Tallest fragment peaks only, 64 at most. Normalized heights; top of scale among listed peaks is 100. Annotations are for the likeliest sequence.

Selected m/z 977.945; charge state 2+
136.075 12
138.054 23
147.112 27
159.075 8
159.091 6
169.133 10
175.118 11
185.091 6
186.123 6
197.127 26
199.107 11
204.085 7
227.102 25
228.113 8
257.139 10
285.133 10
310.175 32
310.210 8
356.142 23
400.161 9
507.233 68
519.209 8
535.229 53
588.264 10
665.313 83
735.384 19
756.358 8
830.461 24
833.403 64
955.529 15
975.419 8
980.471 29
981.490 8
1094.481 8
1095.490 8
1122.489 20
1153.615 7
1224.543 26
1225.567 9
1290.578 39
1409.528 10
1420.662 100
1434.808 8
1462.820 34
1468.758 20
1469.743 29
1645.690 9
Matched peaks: y1 +K 147.112, y2 +Y 310.175, y5 +PEE 665.313, y7 +PA 833.403, y8 +F 980.471, y9 +D 1095.490, y10 +E 1224.543, y12 +PV 1420.662, b4 535.229, b8 975.419, b9 +F 1122.489, b11 +PA 1290.578, a4 507.233, int(PV-28) 169.133, int(PV) 197.127, int(PE-28) 199.107, int(PE) 227.102, int(FH-28) 257.139, int(FH) 285.133, int(PEE) 356.142, int(PEEY) 519.209, int(PVEDF) 588.264, imm(Y) 136.075
Best hit: YSFHPVEDFPAPEEYK (confident, 99%)
Monoisotopic mass: 1953.8785 Da
Bond coverage: 8 of 15
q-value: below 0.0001
From protein: WAS/WASL-interacting protein family member 2 (WIPF2, G7NI88)
Protein's organism: Macaca mulatta

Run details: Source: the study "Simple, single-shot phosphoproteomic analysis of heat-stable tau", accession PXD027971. Organisms in this study: Macaca mulatta and Rattus norvegicus. The sample: material: dorsolateral prefrontal cortex; time: 15.5 years of age; age group: young; extract: heat-stable fraction, total lysate (unenriched). The digest was prepared with trypsin. The measurements were made on Q Exactive.